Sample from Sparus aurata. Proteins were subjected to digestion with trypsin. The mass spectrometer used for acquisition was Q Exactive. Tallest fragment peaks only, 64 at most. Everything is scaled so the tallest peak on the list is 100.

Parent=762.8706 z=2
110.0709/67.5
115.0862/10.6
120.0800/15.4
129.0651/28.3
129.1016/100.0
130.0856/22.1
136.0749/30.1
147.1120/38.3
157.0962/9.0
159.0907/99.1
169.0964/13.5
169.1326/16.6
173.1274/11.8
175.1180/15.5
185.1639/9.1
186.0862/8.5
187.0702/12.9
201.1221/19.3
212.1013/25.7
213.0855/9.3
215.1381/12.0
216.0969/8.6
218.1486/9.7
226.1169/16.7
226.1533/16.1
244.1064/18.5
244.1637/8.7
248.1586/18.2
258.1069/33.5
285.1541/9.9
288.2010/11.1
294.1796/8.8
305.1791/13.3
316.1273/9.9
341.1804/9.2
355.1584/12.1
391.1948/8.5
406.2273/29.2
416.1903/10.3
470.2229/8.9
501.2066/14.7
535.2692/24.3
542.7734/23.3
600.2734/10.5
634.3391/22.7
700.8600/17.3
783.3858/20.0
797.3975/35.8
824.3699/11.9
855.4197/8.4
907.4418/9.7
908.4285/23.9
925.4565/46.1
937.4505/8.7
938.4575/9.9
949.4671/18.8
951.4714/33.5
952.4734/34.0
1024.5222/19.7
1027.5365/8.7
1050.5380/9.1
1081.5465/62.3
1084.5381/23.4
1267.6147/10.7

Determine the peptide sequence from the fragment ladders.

Precursor: m/z 762.8706; charge: 2+; neutral mass: 1523.727 Da.

y ions, from the C-terminus, starting at water plus a proton (19.018):
y1 147.1120: +128.0942 = K
y2 218.1486: +71.0366 = A
y3 305.1791: +87.0305 = S
y4 406.2273: +101.0482 = T
y5 535.2692: +129.0419 = E
y6 634.3391: +99.0699 = V
y7 797.3975: +163.0584 = Y
y8 925.4565: +128.0590 = Q
y9 1024.5222: +99.0657 = V
y10 1081.5465: +57.0243 = G
y11 1267.6147: +186.0682 = W
Mass difference, last y ion to MH+: 257.12 = tentatively A + W, or E + K, or E + Q, order unknown

b ladder, read from the N-terminal end, beginning with a proton (1.007):
b ion 129.0651: +128.0578 = tentatively Q, or A + G, order unknown
b ion 258.1069: +129.0418 = E
b ion 501.2066: +243.0997 = tentatively D + Q, or E + N, or G + W, order unknown
b ion 600.2734: +99.0668 = V

Combined: {128.0578}EWGVQYVETSAK. These steps give only the mass of each gap.

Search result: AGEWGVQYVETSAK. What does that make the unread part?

The gap of 128.0578 is AG, calculated 128.059.
Whole peptide: calculated 1523.726 Da, measured 1523.727.

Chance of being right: 99%
Peaks accounted for:
129.1016,y(1)-H2O
159.0907,Imm-W
1081.5465,y(10)
925.4565,y(8)
147.1120,y(1)
797.3975,y(7)
258.1069,b(3)
136.0749,Imm-Y
406.2273,y(4)
129.0651,b(2)
535.2692,y(5)
908.4285,y(8)-NH3
634.3391,y(6)
130.0856,y(1)-NH3
1024.5222,y(9)
201.1221,y(2)-NH3
244.1064,int(WG)
501.2066,b(5)
305.1791,y(3)
187.0702,int(GE)
1267.6147,y(11)
600.2734,b(6)
316.1273,int(EW)
285.1541,int(GVQ)
218.1486,y(2)
907.4418,y(8)-H2O
157.0962,int(GV)
391.1948,int(VQY)